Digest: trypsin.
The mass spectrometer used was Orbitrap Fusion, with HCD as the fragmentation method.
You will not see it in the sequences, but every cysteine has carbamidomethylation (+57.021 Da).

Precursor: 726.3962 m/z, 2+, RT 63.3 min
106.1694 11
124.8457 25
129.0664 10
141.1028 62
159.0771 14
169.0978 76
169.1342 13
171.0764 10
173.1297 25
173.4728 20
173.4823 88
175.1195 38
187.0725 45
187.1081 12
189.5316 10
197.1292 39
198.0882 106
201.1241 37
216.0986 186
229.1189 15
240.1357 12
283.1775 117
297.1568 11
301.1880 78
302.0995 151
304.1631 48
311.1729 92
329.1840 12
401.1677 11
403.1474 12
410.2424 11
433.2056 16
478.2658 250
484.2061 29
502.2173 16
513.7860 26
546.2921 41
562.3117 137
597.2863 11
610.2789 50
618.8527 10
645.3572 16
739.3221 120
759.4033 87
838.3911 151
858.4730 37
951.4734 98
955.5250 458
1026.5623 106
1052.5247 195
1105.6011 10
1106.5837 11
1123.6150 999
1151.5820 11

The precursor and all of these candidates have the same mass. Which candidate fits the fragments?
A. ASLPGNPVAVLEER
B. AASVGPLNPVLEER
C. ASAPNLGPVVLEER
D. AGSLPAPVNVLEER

It's D: AGSLPAPVNVLEER.

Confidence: near certain, 99%
Labelled peaks: {"175.1195": "y1", "304.1631": "y2", "433.2056": "y3", "546.2921": "y4", "645.3572": "y5", "759.4033": "y6", "858.4730": "y7", "955.5250": "y8", "478.2658": "y8++", "1026.5623": "y9", "513.7860": "y9++", "1123.6150": "y10", "562.3117": "y10++", "618.8527": "y11++", "129.0664": "b2", "216.0986": "b3", "329.1840": "b4", "1105.6011": "y10-H2O", "1106.5837": "y10-NH3", "198.0882": "b3-H2O", "311.1729": "b4-H2O", "301.1880": "a4", "141.1028": "PA-CO internal", "169.0978": "PA internal", "169.1342": "PV-CO internal", "173.1297": "SL-CO internal", "197.1292": "PV internal", "201.1241": "SL internal", "410.2424": "PVNV internal"}
Probably mixed in: DADVTLVEQCFR (2+), giving b2 187.0725, b3 302.0995, b4 401.1677, b5 502.2173, y4 610.2789, y5 739.3221, y6 838.3911, y7 951.4734, y8 1052.5247